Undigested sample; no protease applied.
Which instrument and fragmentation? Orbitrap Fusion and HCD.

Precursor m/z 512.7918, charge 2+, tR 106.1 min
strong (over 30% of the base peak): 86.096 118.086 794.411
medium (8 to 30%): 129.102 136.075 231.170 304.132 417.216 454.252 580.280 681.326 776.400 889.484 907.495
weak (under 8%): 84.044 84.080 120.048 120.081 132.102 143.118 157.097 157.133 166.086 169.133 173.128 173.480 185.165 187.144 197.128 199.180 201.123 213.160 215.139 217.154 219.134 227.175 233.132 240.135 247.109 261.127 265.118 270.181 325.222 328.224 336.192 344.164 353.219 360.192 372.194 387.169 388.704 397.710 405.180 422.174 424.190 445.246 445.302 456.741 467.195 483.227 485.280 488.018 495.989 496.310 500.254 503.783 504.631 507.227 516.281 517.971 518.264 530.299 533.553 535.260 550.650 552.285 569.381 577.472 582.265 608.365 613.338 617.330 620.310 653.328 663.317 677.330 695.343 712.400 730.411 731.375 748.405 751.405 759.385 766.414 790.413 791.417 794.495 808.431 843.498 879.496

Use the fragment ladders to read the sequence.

The uncharged mass of the precursor at m/z 512.7918 (2+) is 1023.569 Da.

y ladder as read from the C-terminus, with water plus a proton (19.018) as the base:
y1 118.086: +99.068 = V
y2 231.170: +113.084 = L/I
y4 445.302: +214.132 = maybe L/I + T; order not shown
y5 608.365: +163.063 = Y
From the last y ion to the whole peptide (MH+): 416.21 = a gap (residues unknown)

b series | from N-terminus | start H+ (1.007):
b? 157.097: +156.090 = maybe R, or G + V; order not shown
b? 304.132: +147.035 = M(+15.99)
b? 417.216: +113.084 = L/I
b? 580.280: +163.064 = Y
b? 681.326: +101.046 = T
b? 794.411: +113.085 = L/I
b? 907.495: +113.084 = L/I
The last b ion falls 99.07 short of MH+ minus water, which corresponds to V

What the steps support is [gap 156.090]M[Oxidation]LYTLLV; they leave the rest open. Read L as L or I.

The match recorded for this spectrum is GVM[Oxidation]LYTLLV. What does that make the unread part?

156.090 = GV (calculated 156.090)
Its calculated mass is 1023.567 Da, and the precursor gives 1023.569.

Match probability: 99%
Annotated peaks: y_1 (118.086) | y_2 (231.170) | y_4 (445.302) | y_5 (608.365) | b_2 (157.097) | b_3 (304.132) | b_4 (417.216) | b_5 (580.280) | b_6 (681.326) | b_7 (794.411) | b_8 (907.495) | y_2-H2O (213.160) | b_3-CH4SO (240.135) | b_4-CH4SO (353.219) | b_5-CH4SO (516.281) | b_6-CH4SO (617.330) | b_6-H2O (663.317) | b_7-CH4SO (730.411) | b_7-H2O (776.400) | b_8-CH4SO (843.498) | b_8-H2O (889.484) | a_2 (129.102) | a_5 (552.285) | a_6 (653.328) | a_7 (766.414) | a_8 (879.496) | precursor-H2O^2+ (503.783) | internal-TL-CO (187.144) | internal-TL-H2O (197.128) | internal-LL-CO (199.180) | internal-TL (215.139) | internal-LL (227.175) | internal-M[Oxidation]L-CO (233.132) | internal-VM[Oxidation] (247.109) | internal-M[Oxidation]L (261.127) | internal-YT (265.118) | internal-TLL (328.224) | internal-VM[Oxidation]L (360.192) | internal-M[Oxidation]LY (424.190) | Imm-L/I (86.096) | Imm-Y (136.075)